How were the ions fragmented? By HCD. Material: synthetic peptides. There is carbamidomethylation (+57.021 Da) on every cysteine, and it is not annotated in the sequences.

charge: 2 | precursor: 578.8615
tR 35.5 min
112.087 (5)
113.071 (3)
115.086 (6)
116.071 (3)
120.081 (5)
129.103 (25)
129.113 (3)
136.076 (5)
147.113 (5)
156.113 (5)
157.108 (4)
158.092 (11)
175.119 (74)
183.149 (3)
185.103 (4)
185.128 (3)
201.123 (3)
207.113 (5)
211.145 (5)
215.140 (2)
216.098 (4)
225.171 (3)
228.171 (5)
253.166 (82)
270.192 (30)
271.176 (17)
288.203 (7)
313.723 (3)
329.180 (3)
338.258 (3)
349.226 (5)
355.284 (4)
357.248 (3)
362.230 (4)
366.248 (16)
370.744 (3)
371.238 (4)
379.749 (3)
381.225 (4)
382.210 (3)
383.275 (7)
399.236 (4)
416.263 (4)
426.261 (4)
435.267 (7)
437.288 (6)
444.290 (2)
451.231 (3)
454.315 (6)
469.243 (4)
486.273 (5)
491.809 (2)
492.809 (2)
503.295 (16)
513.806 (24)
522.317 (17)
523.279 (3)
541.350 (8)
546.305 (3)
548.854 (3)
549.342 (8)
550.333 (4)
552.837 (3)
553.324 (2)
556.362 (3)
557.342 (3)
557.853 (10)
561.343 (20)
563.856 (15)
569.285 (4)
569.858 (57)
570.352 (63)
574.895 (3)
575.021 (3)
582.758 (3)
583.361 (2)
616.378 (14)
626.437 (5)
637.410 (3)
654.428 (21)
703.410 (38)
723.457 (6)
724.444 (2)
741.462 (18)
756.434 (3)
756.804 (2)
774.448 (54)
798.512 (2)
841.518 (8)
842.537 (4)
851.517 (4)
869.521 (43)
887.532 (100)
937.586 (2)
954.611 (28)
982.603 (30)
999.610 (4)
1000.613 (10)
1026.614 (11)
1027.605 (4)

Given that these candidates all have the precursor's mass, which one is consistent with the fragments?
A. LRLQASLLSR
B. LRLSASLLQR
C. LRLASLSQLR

It is C, LRLASLSQLR. Matched b and y ions: 8 for A, 14 for B and 21 for C.

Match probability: 0.99
Interpreted peaks:
m/z 887.532: y8
m/z 253.166: b2-NH3
m/z 175.119: y1
m/z 570.352: precursor-NH3++
m/z 569.858: precursor-H2O++
m/z 774.448: y7
m/z 869.521: b8
m/z 703.410: y6
m/z 982.603: b9
m/z 270.192: b2
m/z 954.611: a9
m/z 513.806: y9-NH3++
m/z 654.428: b6
m/z 741.462: b7
m/z 522.317: y9++
m/z 271.176: b5++
m/z 503.295: y4
m/z 366.248: b3-NH3
m/z 616.378: y5
m/z 1026.614: y9-NH3
m/z 158.092: y1-NH3
m/z 541.350: b5
m/z 288.203: y2
m/z 383.275: b3
m/z 435.267: b8++
m/z 723.457: b7-H2O
m/z 454.315: b4
m/z 437.288: b4-NH3
m/z 486.273: y4-NH3
m/z 112.087: imm(R-NH3)
m/z 626.437: a6
m/z 416.263: y3
m/z 426.261: b8-H2O++
m/z 216.098: SQ internal
m/z 399.236: y3-NH3
m/z 851.517: b8-H2O
m/z 355.284: a3
m/z 371.238: b7++
m/z 362.230: b7-H2O++
m/z 157.108: y1-H2O
m/z 201.123: SL internal
m/z 185.128: LA internal
m/z 329.180: LSQ internal
m/z 637.410: b6-NH3
m/z 756.434: y7-H2O
m/z 129.113: imm(R)
m/z 724.444: b7-NH3
m/z 491.809: b9++